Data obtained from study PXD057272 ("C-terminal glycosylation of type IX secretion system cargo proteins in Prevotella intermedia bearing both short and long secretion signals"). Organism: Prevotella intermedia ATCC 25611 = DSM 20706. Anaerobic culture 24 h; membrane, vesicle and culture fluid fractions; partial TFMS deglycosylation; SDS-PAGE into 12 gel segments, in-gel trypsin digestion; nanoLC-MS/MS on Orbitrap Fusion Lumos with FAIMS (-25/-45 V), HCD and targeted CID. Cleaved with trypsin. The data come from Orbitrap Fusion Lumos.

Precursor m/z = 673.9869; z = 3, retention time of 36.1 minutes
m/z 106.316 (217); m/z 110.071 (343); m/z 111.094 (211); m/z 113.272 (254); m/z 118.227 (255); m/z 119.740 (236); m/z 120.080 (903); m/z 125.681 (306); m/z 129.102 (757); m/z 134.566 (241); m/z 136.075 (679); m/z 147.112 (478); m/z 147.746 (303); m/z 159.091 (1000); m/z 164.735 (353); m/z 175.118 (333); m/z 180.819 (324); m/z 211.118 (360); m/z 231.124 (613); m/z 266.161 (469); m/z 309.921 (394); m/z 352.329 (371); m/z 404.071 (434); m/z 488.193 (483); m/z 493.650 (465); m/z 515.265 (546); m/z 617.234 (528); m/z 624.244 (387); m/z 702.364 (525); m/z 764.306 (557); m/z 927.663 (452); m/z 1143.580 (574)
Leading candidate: KHC[+47.9847]AEFLNFDKLDTYK
Estimated confidence: long shot
Next best: n/a
Neutral mass: 2018.939 Da
Annotated peaks: 147.112: y1, 515.265: y8^2, 1143.580: y9, 702.364: y11^2, 266.161: b2, 488.193: b4, 617.234: b5, 764.306: b6, 129.102: y1-H2O, 110.071: Imm-H, 120.080: Imm-F, 136.075: Imm-Y